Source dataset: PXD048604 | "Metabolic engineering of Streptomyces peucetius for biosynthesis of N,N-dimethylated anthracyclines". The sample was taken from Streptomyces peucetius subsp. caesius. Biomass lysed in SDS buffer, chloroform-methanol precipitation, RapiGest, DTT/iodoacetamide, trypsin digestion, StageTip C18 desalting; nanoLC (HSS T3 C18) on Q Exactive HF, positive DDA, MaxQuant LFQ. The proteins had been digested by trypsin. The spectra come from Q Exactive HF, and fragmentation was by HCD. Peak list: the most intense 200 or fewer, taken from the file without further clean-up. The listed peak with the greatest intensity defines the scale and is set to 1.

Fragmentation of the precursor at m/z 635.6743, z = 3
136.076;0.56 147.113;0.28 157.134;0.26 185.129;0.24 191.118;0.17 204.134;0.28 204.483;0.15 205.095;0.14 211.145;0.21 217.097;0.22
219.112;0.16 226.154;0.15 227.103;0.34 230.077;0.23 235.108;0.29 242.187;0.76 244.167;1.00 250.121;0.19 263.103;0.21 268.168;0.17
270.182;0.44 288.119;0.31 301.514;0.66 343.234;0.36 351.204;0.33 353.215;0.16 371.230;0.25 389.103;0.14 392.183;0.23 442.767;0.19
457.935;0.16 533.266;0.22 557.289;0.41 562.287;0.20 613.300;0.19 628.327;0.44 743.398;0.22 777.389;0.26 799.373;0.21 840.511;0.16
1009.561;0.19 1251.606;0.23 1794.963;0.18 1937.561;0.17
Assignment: (+57.02)-VLTADAPEFADYLVVPK (40%) / none of these (60%)
Precursor neutral mass: 1904.001 Da
Peaks accounted for: 136.076 immonium Y; 147.113 y1; 226.154 y2-18; 242.187 a2; 244.167 y2; 270.182 b2; 288.119 internal TAD; 343.234 y3; 353.215 b3-18; 371.230 b3; 392.183 internal DYL; 557.289 b5; 628.327 b6